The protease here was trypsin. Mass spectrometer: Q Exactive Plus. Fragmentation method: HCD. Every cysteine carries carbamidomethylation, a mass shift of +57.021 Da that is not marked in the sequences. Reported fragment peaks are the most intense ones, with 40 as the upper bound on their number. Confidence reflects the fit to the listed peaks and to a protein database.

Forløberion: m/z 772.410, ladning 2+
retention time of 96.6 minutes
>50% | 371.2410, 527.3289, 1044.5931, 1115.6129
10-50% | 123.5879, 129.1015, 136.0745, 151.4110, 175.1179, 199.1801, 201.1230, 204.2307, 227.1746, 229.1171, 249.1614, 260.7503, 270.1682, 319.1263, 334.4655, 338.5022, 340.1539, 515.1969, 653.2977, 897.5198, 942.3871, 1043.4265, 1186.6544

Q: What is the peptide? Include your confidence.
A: EVEAAFEQLGVPVR
Conf.: high
Not ruled out: n/a

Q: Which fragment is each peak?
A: 175.1179: y1+ | 371.2410: y3+ | 527.3289: y5+ | 897.5198: y8+ | 1044.5931: y9+ | 1115.6129: y10+ | 1186.6544: y11+ | 229.1171: b2+ | 340.1539: b3-H2O+ | 201.1230: a2+

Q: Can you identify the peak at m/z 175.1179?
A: m/z 175.1179 represents y1+, namely the last residue (R), charge 1+.

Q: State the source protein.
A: Iron-sulfur cluster assembly protein SufB (sufB, P77522, Escherichia coli), residues 122 to 135.